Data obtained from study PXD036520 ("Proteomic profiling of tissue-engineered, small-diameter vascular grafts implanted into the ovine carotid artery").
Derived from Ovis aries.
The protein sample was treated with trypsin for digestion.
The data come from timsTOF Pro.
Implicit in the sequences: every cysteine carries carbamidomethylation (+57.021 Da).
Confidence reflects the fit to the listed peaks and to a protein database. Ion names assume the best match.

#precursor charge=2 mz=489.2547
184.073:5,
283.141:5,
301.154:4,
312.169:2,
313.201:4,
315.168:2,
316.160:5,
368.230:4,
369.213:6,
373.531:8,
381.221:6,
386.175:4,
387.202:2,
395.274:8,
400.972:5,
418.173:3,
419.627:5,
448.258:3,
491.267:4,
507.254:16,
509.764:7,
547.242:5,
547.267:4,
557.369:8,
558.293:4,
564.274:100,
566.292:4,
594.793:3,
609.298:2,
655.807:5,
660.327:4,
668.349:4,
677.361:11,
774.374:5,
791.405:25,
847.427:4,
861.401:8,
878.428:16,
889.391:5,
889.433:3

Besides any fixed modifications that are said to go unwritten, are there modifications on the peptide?
None to report.

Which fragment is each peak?
y5 507.254
y6 564.274
y7 677.361
y8 791.405
y9 878.428
b3 301.154
b6 558.293
y3-17 316.160
y6-17 547.242
y7-17 660.327
y8-17 774.374
y8-18^2+ 387.202
y9-17 861.401
b3-18 283.141
int. SNI 315.168

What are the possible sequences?
1) VSNIGSSSAR	firm, 99%

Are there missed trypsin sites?
No site was missed.

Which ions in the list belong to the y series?
y5, y6, y7, y8 and y9.